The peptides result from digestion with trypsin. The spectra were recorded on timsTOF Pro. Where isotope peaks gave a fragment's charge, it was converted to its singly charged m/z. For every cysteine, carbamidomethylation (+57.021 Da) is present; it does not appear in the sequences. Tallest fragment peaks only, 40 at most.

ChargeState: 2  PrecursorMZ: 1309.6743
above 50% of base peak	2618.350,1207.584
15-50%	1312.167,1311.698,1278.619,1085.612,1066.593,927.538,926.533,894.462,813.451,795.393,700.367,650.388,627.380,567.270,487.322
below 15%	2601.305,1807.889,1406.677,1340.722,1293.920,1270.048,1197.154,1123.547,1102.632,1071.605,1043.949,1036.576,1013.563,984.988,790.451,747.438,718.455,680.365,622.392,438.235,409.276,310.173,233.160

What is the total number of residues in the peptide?
The peptide has 22 residues.

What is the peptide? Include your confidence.
LFLIYYISAQQAPSEVDLEQYK, 0.99

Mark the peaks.
310.173 y2 | 438.235 y3 | 567.270 y4 | 680.365 y5 | 795.393 y6 | 894.462 y7 | 1207.584 y10 | 1278.619 y11 | 1406.677 y12 | 984.988 y17(2+) | 487.322 b4 | 650.388 b5 | 813.451 b6 | 926.533 b7 | 1013.563 b8 | 1340.722 b11 | 1066.593 b9-18 | 233.160 a2 | 622.392 a5 | 927.538 b7 iso1

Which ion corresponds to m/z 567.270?
m/z 567.270 is identified as y4, representing the last 4 residues (EQYK), charge 1+.

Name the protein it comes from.
Sec1 family domain-containing protein 1 (Scfd1, Q8BRF7), residues 453 to 474.